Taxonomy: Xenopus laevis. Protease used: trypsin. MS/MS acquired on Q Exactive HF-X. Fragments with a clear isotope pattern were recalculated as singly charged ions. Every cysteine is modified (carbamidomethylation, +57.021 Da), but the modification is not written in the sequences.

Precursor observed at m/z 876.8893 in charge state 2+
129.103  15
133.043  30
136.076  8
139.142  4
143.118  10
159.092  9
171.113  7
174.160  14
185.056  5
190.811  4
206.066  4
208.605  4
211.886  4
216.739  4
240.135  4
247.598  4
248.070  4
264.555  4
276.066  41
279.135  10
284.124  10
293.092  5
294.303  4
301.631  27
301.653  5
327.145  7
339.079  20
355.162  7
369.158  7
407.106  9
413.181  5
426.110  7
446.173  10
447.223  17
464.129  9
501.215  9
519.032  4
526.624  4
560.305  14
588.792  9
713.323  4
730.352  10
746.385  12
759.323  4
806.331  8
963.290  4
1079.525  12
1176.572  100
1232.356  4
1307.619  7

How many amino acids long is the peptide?
Residue count: 15.

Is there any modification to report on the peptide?
None to report.

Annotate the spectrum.
y4 447.223; y5 +L 560.305; y6 +W 746.385; y9 +GEF 1079.525; y10 +P 1176.572; y10++ 588.792; y11 +M 1307.619; b2 +GI 171.113; b4 +CD 446.173; y1-H2O 129.103; a2 143.118; int PGE 284.124; int CDM 407.106; imm(C(cam)) 133.043; imm(W) 159.092

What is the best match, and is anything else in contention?
GICDMPGEFWLGNEK (almost certain)

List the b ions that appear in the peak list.
b2 and b4.